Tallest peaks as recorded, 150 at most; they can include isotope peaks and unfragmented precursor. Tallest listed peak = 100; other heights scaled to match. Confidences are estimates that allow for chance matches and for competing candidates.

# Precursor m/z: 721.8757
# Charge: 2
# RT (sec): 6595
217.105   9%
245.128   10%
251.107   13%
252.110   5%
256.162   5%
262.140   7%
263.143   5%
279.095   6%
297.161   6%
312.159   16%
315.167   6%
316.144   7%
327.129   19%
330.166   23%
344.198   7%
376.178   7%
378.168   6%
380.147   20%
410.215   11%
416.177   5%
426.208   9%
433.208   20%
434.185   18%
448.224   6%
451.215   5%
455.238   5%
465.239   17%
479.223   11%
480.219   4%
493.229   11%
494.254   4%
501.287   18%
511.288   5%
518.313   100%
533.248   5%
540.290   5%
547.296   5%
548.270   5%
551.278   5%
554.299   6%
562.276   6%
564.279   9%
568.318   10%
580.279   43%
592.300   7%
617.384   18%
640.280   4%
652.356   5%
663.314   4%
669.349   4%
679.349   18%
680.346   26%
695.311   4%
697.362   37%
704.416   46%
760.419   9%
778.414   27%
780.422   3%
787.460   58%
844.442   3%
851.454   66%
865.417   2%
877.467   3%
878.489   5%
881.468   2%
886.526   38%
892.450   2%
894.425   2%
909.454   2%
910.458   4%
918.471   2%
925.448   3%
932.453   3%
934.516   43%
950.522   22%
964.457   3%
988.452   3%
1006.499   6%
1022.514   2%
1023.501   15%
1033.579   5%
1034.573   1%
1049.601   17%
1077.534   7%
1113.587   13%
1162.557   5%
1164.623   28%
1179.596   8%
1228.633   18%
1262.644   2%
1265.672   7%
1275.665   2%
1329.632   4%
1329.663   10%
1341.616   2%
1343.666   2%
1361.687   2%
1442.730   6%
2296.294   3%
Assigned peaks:
518.313: y4+
617.384: y5+ +V
704.416: y6+ +S
851.454: y7+ +M[Oxidation]
950.522: y8+ +V
1113.587: y9+ +Y
1329.663: y11+ +TD
330.166: b3+ +ITD
493.229: b4+ +Y
592.300: b5+ +V
925.448: b8+ +M[Oxidation]SV
501.287: y4-NH3+
344.198: y6-NH3++
886.526: y8-CH4SO+
1164.623: y10-CH4SO+
1265.672: y11-CH4SO+
312.159: b3-H2O+
465.239: a4+
378.168: internal DYV
380.147: internal TDY
Ranked matches:
- ITDYVM[Oxidation]SVPFVR: 0.99
Formula: C66H103N15O19S
Error: +6.4 ppm
Share of listed intensity explained: 41%
Bonds covered: 7 of 11
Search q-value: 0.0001
Neutral mass: 1441.737 Da
Stretches of unproven order: T2-D3, P9-R12

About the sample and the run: Source organism: Xenopus laevis. Sample conditions: material: chromatin immunoprecipitate from sperm nuclei replicated in egg extract; extract: formaldehyde cross-linked chromatin immunoprecipitation, in-gel tryptic digest. The protease here was trypsin. The spectra were recorded on TripleTOF 4600.